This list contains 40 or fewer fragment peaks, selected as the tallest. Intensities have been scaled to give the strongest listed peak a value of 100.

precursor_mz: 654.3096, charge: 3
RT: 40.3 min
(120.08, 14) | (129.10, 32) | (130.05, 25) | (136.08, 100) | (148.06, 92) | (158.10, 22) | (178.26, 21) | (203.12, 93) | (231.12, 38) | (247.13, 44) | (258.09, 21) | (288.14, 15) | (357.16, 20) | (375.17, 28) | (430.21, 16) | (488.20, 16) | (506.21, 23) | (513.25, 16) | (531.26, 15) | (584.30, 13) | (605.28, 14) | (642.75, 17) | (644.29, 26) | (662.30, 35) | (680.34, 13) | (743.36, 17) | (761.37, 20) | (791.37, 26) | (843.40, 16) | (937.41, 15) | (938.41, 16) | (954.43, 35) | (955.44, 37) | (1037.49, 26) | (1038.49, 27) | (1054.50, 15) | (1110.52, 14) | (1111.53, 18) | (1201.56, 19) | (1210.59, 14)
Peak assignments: y1+ +E = 148.06 | y2+ +V = 247.13 | y9+ = 1037.49 | b2+ +MV = 231.12 | b3+ +G = 288.14 | b4+ +S = 375.17 | b5+ +M = 506.21 | b6+ +V = 605.28 | b7+ +G = 662.30 | b8+ +V = 761.37 | y1-H2O+ = 130.05 | b4-H2O+ = 357.16 | b5-H2O+ = 488.20 | b7-H2O+ = 644.29 | b8-H2O+ = 743.36 | a2+ = 203.12 | imm. F = 120.08 | imm. Y = 136.08 | y9+ isotope = 1038.49
Peptide: MVGSMVGVYN(+0.98)GKTFNQVE, probability 0.75 / MVGSMVGVYNGKTFN(+0.98)QVE, probability 0.20
Positional isomers that this scan does not fully resolve.
Source protein: Small ribosomal subunit protein uS19 (RPS15, P62841) | Observed mass: 1959.907 Da

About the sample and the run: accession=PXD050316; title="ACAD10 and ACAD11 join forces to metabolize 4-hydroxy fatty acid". The sample was sourced from Homo sapiens. Sample details: material: cell lysate affinity pull-down; extract: anti-HA pull-down. Protease used: Glu-C. Data were collected with HCD fragmentation on Orbitrap Fusion Lumos.